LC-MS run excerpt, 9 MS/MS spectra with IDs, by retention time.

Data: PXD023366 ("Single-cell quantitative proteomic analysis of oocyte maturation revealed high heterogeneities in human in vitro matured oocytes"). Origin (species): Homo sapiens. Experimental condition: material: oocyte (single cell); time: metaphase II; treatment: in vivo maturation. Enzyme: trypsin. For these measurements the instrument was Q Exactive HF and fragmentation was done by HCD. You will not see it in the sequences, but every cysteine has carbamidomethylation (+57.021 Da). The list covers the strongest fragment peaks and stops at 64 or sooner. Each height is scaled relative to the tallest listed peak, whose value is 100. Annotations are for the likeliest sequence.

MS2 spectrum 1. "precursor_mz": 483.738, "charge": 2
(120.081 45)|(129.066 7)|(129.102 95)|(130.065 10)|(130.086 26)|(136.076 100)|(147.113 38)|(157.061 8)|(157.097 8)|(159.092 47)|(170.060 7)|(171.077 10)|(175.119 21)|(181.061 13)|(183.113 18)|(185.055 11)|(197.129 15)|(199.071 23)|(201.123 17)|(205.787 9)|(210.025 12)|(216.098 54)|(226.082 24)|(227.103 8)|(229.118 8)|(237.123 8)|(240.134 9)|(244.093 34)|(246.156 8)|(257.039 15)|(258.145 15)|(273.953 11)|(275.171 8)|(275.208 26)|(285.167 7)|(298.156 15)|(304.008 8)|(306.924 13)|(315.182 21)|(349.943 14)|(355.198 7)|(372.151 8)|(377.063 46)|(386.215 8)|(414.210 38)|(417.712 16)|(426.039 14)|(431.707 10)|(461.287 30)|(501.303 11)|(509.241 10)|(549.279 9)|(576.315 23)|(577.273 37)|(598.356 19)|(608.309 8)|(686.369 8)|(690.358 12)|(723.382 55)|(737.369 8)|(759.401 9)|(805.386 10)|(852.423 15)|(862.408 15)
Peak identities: 147.113 -> y1, 275.208 -> y2, 461.287 -> y3, 576.315 -> y4, 723.382 -> y5, 852.423 -> y6, 244.093 -> b2, 129.102 -> y1-H2O, 130.086 -> y1-NH3, 417.712 -> y6-H2O^2, 226.082 -> b2-H2O, 216.098 -> a2, 120.081 -> imm F, 159.092 -> imm W
What it could be:
  NEFDWKK (prob. 99%)
Chemical formula: C45H63N11O13
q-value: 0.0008
Protein match: Epoxide hydrolase 1 (EPHX1, P07099)
Neutral mass: 965.461 Da
Probable second peptide in the scan: RQEYLDQQLQK [z=3] - 275.171 -> y2, 285.167 -> b2, 414.210 -> b3, 577.273 -> b4, 690.358 -> b5, 759.401 -> y6, 805.386 -> b6

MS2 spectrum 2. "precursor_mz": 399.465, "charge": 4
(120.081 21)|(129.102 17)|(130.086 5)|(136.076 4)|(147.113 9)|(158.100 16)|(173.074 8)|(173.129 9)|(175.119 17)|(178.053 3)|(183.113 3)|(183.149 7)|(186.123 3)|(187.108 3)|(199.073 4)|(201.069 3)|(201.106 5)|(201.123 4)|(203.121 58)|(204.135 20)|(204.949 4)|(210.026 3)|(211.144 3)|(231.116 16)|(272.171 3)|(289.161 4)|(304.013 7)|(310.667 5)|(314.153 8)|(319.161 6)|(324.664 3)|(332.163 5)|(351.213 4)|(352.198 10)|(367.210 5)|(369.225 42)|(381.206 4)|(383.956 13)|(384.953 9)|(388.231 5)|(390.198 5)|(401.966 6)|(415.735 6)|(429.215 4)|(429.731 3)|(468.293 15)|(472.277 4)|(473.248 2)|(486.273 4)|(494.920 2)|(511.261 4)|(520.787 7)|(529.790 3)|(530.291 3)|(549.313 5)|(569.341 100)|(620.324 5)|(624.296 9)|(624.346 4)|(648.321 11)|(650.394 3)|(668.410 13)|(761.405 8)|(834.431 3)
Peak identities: 147.113 -> y1, 204.135 -> y2, 319.161 -> y3, 390.198 -> y4, 624.296 -> y6, 834.431 -> y8, 624.346 -> b6, 761.405 -> b7, 381.206 -> b7^2, 429.731 -> b8^2, 486.273 -> b9^2, 529.790 -> b10^2, 129.102 -> y1-H2O, 130.086 -> y1-NH3, 186.123 -> y2-H2O, 187.108 -> y2-NH3, 520.787 -> b10-H2O^2, 120.081 -> imm F, 530.291 -> b10^2+i
What it could be:
  IERPGAHPLSFADGK (prob. 99%)
Chemical formula: C71H111N21O21
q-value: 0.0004
Protein match: E3 ubiquitin-protein ligase UHRF2 (UHRF2, Q96PU4)
Neutral mass: 1593.831 Da
Probable second peptide in the scan: MVTVPPR [z=2] - 175.119 -> y1, 231.116 -> b2, 272.171 -> y2, 332.163 -> b3, 369.225 -> y3, 468.293 -> y4, 569.341 -> y5, 668.410 -> y6

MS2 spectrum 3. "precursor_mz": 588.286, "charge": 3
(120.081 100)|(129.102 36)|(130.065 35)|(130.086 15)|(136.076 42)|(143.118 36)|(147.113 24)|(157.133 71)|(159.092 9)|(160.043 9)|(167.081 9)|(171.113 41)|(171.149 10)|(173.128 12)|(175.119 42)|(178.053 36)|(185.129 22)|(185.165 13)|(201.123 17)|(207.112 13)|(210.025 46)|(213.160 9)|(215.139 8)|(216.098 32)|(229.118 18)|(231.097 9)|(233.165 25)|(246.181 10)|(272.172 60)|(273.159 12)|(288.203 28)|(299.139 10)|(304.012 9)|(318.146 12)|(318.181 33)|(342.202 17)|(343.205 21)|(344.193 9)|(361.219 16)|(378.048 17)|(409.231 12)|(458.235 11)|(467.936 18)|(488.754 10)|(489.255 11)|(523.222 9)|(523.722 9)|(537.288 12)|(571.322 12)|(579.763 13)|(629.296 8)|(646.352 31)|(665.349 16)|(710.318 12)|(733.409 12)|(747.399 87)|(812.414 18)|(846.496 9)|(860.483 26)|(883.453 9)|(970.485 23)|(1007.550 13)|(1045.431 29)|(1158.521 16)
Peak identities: 175.119 -> y1, 272.172 -> y2, 458.235 -> y4, 710.318 -> y6, 1045.431 -> y9, 523.222 -> y9^2, 1158.521 -> y10, 579.763 -> y10^2, 629.296 -> y11^2, 171.113 -> b2, 143.118 -> a2, 120.081 -> imm F, 136.076 -> imm Y, 523.722 -> y9^2+i
What it could be:
  VASFTVIGYDHDGEPR (prob. 99%)
Chemical formula: C78H115N21O26
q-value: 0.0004
Protein match: E3 ubiquitin-protein ligase TRIM71 (TRIM71, Q2Q1W2)
Neutral mass: 1761.836 Da

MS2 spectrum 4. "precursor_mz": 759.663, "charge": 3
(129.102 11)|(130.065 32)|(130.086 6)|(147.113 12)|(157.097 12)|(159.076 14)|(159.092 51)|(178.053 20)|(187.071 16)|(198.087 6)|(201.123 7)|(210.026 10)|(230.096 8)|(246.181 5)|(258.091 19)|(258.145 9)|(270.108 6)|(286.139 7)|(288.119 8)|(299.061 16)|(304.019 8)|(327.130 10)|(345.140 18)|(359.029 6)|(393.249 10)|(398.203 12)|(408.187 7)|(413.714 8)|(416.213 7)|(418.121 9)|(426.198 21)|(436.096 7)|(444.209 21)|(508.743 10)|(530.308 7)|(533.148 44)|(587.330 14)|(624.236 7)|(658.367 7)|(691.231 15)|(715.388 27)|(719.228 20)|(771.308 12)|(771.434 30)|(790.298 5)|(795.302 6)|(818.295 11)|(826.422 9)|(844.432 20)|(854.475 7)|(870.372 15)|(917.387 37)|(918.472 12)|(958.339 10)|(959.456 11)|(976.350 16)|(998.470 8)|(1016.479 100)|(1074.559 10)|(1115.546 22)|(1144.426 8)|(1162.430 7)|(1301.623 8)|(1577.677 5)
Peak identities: 147.113 -> y1, 246.181 -> y2, 393.249 -> y3, 530.308 -> y4, 587.330 -> y5, 658.367 -> y6, 715.388 -> y7, 844.432 -> y8, 959.456 -> y9, 1016.479 -> y10, 508.743 -> y10^2, 1115.546 -> y11, 1301.623 -> y12, 917.387 -> y16^2, 157.097 -> b2, 258.145 -> b3, 444.209 -> b5, 976.350 -> b9, 1162.430 -> b10, 130.086 -> y1-NH3, 826.422 -> y8-H2O, 413.714 -> y8-H2O^2, 998.470 -> y10-H2O, 426.198 -> b5-H2O, 958.339 -> b9-H2O, 1144.426 -> b10-H2O, 129.102 -> a2, 416.213 -> a5, 159.076 -> int. GT, 187.071 -> int. GE, 230.096 -> int. PC-CO, 258.091 -> int. PC, 270.108 -> int. TGE-H2O, 288.119 -> int. TGE, 345.140 -> int. GTGE, 418.121 -> int. PCC, 436.096 -> int. CCD, 533.148 -> int. PCCD, 719.228 -> int. PCCDW, 818.295 -> int. PCCDWV, 159.092 -> imm W
What it could be:
  VGTGEPCCDWVGDEGAGHFVK (prob. 99%)
Chemical formula: C97H141N27O33S2
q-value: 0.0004
Protein match: 6-phosphogluconate dehydrogenase, decarboxylating (PGD, P52209)
Neutral mass: 2275.967 Da

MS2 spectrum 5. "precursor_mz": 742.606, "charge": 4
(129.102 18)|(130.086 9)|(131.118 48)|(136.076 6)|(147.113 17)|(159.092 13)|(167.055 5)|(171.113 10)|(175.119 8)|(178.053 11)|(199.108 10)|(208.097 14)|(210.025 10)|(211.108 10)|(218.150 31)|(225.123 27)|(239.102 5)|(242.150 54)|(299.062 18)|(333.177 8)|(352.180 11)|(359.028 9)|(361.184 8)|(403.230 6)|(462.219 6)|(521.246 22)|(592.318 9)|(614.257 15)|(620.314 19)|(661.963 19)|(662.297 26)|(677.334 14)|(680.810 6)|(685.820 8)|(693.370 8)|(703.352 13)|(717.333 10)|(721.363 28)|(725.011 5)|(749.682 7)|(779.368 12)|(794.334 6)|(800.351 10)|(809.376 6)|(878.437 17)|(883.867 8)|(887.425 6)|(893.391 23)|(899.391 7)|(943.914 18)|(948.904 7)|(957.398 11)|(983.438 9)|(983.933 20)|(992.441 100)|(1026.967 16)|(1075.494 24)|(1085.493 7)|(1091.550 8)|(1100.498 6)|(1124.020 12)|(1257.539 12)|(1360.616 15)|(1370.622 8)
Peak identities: 175.119 -> y1, 809.376 -> y6, 1100.498 -> y8, 1360.616 -> y10, 680.810 -> y10^2, 1026.967 -> y16^2, 1075.494 -> y17^2, 717.333 -> y17^3, 1124.020 -> y18^2, 749.682 -> y18^3, 521.246 -> b4, 620.314 -> b5, 721.363 -> b6, 361.184 -> b6^2, 703.352 -> b6-H2O, 352.180 -> b6-H2O^2, 592.318 -> a5, 693.370 -> a6, 136.076 -> imm Y
What it could be:
  RSYNVTPPPIEESHPYYQEIYNDR (prob. 90%)
Chemical formula: C133H191N35O43
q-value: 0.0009
Protein match: Bisphosphoglycerate mutase (BPGM, P07738)
Neutral mass: 2966.395 Da

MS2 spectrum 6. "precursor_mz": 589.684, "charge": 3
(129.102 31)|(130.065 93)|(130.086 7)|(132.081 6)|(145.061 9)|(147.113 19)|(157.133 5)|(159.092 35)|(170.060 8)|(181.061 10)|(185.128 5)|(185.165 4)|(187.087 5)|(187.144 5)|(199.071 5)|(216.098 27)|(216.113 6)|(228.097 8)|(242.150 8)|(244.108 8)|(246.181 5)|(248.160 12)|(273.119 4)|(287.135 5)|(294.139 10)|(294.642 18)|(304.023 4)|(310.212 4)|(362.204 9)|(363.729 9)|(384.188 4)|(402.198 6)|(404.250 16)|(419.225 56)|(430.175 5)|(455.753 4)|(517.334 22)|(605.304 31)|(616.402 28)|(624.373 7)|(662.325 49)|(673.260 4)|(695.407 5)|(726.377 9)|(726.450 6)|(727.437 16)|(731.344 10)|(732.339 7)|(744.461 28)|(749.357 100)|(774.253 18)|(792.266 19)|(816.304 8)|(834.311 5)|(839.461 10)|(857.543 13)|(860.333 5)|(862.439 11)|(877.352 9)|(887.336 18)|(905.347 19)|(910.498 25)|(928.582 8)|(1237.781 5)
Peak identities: 147.113 -> y1, 246.181 -> y2, 404.250 -> y4, 517.334 -> y5, 616.402 -> y6, 744.461 -> y7, 857.543 -> y8, 928.582 -> y9, 1237.781 -> y12, 216.098 -> b2, 287.135 -> b3, 726.377 -> b7, 839.461 -> b8, 910.498 -> b9, 455.753 -> b9^2, 129.102 -> y1-H2O, 130.086 -> y1-NH3, 726.450 -> y7-H2O, 727.437 -> y7-NH3, 363.729 -> y7-H2O^2, 199.071 -> b2-NH3, 310.212 -> int. PVL
What it could be:
  SQADKPVLAIQVLGTVK (prob. 99%)
Chemical formula: C79H139N21O24
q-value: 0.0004
Protein match: Y-box-binding protein 2 (YBX2, Q9Y2T7)
Neutral mass: 1766.030 Da

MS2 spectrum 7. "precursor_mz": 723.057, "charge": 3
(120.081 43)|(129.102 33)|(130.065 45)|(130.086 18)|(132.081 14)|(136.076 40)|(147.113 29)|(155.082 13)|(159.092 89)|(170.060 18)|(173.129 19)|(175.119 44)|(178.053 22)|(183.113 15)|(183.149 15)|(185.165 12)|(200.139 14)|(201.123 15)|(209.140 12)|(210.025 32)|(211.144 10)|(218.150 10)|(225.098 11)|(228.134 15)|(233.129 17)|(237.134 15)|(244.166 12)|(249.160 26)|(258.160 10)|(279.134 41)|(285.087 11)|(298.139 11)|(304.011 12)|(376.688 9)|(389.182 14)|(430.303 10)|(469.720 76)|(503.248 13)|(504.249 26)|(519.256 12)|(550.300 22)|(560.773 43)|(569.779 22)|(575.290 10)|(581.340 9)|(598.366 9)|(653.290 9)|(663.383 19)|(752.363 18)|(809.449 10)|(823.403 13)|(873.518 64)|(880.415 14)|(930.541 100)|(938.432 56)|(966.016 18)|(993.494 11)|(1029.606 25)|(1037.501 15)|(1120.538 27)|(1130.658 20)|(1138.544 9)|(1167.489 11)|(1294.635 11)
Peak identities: 175.119 -> y1, 550.300 -> y4, 663.383 -> y5, 873.518 -> y7, 930.541 -> y8, 1029.606 -> y9, 1130.658 -> y10, 752.363 -> b6, 376.688 -> b6^2, 823.403 -> b7, 938.432 -> b8, 469.720 -> b8^2, 1037.501 -> b9, 519.256 -> b9^2, 1138.544 -> b10, 569.779 -> b10^2, 1294.635 -> b12, 1120.538 -> b10-H2O, 560.773 -> b10-H2O^2, 155.082 -> int. GP, 173.129 -> int. VT-CO, 183.113 -> int. VT-H2O, 183.149 -> int. PL-CO, 201.123 -> int. VT, 209.140 -> int. HV-CO, 211.144 -> int. PL, 237.134 -> int. HV, 120.081 -> imm F
What it could be:
  RHVTEEADVTVGPLIFLDR (prob. 99%)
Chemical formula: C96H155N27O30
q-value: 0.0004
Protein match: Zona pellucida sperm-binding protein 3 (ZP3, P21754)
Neutral mass: 2166.149 Da

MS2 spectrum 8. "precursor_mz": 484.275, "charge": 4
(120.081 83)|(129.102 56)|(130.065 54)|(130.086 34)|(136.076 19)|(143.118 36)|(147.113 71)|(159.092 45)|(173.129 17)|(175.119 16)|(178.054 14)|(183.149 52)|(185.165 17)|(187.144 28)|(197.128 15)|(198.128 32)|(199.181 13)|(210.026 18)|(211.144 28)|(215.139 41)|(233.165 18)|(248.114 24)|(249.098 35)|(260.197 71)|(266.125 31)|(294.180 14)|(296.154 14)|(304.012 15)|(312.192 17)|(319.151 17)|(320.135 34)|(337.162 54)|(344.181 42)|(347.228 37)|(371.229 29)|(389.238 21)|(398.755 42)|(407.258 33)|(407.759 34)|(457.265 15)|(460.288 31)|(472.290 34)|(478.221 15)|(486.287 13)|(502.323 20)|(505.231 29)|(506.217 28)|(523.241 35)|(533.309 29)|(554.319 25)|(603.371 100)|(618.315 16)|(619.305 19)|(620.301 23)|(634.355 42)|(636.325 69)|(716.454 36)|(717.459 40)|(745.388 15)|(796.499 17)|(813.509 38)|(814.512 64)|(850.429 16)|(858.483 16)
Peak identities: 147.113 -> y1, 260.197 -> y2, 347.228 -> y3, 533.309 -> y4, 634.355 -> y5, 850.429 -> y7, 486.287 -> b8^2, 129.102 -> y1-H2O, 130.086 -> y1-NH3, 745.388 -> y6-H2O, 120.081 -> imm F, 159.092 -> imm W
What it could be:
  ERKPSLIFLSETWSLK (prob. 90%)
Chemical formula: C90H144N22O25
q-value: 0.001
Protein match: NACHT, LRR and PYD domains-containing protein 11 (NLRP11, P59045)
Neutral mass: 1933.071 Da
Probable second peptide in the scan: QHAWLPLTIEIK [z=3] - 266.125 -> b2, 337.162 -> b3, 389.238 -> y3, 502.323 -> y4, 523.241 -> b4, 603.371 -> y5, 636.325 -> b5, 716.454 -> y6, 813.509 -> y7

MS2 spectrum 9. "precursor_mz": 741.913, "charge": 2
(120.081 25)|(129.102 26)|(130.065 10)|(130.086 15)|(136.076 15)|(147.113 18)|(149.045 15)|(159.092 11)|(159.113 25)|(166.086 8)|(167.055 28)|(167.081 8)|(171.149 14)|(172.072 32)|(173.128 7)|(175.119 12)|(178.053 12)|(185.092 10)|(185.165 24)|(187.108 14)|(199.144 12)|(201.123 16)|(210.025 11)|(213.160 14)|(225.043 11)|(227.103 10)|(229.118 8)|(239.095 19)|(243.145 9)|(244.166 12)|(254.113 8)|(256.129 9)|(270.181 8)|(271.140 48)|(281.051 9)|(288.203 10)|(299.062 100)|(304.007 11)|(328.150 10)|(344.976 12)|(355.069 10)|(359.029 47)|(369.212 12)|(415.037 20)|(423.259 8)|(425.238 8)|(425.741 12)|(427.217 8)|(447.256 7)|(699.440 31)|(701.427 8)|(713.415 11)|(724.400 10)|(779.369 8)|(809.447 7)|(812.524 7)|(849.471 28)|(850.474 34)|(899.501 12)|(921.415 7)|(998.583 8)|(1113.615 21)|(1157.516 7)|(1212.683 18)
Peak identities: 147.113 -> y1, 699.440 -> y7, 812.524 -> y8, 998.583 -> y10, 1113.615 -> y11, 1212.683 -> y12, 172.072 -> b2, 271.140 -> b3, 129.102 -> y1-H2O, 130.086 -> y1-NH3, 254.113 -> b3-NH3, 243.145 -> a3
What it could be:
  NGVVDADIPALLGTK (prob. 99%)
Chemical formula: C65H111N17O22
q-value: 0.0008
Protein match: NACHT, LRR and PYD domains-containing protein 4 (NLRP4, Q96MN2)
Neutral mass: 1481.811 Da